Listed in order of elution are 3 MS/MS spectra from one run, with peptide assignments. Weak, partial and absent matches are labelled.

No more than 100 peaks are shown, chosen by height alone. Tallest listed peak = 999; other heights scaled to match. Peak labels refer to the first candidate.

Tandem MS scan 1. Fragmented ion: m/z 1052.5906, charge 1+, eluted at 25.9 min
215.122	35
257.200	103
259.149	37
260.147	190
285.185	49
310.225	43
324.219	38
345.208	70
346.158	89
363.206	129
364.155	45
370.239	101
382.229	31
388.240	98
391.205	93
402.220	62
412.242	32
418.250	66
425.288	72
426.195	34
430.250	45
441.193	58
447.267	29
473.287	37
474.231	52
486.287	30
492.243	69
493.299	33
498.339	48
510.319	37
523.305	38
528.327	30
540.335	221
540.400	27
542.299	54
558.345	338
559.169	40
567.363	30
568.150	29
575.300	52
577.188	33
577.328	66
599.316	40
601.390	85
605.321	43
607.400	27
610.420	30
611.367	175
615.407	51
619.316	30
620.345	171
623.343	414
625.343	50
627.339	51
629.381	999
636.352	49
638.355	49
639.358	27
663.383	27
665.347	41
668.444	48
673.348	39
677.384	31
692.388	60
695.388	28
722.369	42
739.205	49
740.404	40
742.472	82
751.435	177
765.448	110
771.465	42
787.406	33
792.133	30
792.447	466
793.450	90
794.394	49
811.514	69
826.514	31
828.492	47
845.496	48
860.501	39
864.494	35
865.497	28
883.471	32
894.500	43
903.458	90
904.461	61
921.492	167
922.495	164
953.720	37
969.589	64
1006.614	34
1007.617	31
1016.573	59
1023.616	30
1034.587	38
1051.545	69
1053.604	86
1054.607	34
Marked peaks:
- y5, 623.343
- y6, 751.435
- b4, 430.250
- b5, 558.345
- b6, 629.381
- b7, 792.447
- b8, 921.492
- b4-H2O, 412.242
- b5-H2O, 540.335
- b6-H2O, 611.367
- a6, 601.390
- int(KK), 257.200
- int(MK), 260.147
- int(KAY), 363.206
- int(AYE), 364.155
- int(MKK), 388.240
- int(KAYE), 492.243
- b7 isotope, 793.450
- b8 isotope, 922.495
Proposed peptide: GLMKKAYEL
How sure: tentative, 50%
Other contenders: GIMKKAYEL, tentative, 50%
Mass alone cannot separate the I and L versions.

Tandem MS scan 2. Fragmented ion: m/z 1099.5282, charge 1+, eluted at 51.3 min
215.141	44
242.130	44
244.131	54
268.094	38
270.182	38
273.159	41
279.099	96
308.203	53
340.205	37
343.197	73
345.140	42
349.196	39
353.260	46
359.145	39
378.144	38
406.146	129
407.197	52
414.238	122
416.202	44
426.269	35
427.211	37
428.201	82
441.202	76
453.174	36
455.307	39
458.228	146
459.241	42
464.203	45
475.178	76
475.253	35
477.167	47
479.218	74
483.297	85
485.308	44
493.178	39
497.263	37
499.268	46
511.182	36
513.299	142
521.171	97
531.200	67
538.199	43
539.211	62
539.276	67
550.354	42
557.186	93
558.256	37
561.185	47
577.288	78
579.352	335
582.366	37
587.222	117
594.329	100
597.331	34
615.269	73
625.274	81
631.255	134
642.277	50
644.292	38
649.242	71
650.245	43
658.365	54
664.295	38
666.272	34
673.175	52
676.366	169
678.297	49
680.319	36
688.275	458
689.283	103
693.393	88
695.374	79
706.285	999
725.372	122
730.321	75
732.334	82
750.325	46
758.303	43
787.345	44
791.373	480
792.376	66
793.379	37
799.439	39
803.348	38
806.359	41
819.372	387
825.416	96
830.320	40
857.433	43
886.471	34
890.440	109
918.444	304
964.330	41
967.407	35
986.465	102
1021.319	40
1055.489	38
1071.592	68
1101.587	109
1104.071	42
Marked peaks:
- y5, 579.352
- y7, 857.433
- b3, 406.146
- b4, 521.171
- b6, 706.285
- b7, 819.372
- b8, 918.444
- y6-H2O, 676.366
- b5-H2O, 631.255
- b6-H2O, 688.275
- a3, 378.144
- a4, 493.178
- a6, 678.297
- a7, 791.373
- a8, 890.440
- int(GLV), 270.182
- int(YDK), 407.197
- int(DKGL), 414.238
- b6-H2O isotope, 689.283
- a7 isotope, 792.376
- a7 2nd isotope, 793.379
Proposed peptide: [Gln->pyro-Glu]-QMYDKGLVY
How sure: firm, 99%
Precursor mass error: +14.0 ppm
Apparently also in the isolation window: LPPSGSWQDL (1+), giving b3 308.203, b6 539.276, b7 725.372, y9 986.465

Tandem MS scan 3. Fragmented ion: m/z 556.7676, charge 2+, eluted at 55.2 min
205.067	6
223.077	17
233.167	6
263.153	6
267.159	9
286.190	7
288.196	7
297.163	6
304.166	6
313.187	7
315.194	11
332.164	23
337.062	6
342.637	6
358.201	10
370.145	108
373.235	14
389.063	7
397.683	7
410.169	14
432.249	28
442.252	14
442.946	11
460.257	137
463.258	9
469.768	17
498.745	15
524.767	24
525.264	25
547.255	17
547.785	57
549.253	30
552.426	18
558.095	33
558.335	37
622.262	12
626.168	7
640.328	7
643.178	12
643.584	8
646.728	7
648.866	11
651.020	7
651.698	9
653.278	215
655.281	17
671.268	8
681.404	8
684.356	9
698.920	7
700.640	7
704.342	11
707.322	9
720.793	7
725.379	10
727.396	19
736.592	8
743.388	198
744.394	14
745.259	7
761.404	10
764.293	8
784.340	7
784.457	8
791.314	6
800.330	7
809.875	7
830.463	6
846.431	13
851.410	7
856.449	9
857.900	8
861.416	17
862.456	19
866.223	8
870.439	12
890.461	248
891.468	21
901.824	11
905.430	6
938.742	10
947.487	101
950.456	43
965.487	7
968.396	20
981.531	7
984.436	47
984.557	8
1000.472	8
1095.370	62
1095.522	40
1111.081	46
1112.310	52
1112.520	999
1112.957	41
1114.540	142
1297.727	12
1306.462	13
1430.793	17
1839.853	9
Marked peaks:
- y2, 223.077
- y3, 370.145
- y5, 653.278
- y8, 984.436
- b3, 313.187
- b4, 460.257
- b6, 743.388
- b7, 890.461
- b8, 947.487
- y2-H2O, 205.067
- b4-H2O, 442.252
- b6-H2O, 725.379
- a7, 862.456
- precursor-CH4SO^2, 524.767
- precursor, 1112.520
- int(PSF), 332.164
- precursor-CH4SO^2 isotope, 525.264
- b6 isotope, 744.394
- b7 isotope, 891.468
Proposed peptide: KPSFPWFGM[Oxidation]
How sure: firm, 99%
Precursor mass error: +4.1 ppm

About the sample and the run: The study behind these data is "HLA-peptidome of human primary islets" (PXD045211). The biological material was derived from Homo sapiens. Sample conditions: material: pancreatic islets; clinical group: non-diabetic donor; treatment: none (untreated); extract: HLA class I-bound peptides (W6/32 immunoprecipitation). Data were acquired on peptides that had not been treated with a protease. Spectra were acquired on timsTOF SCP.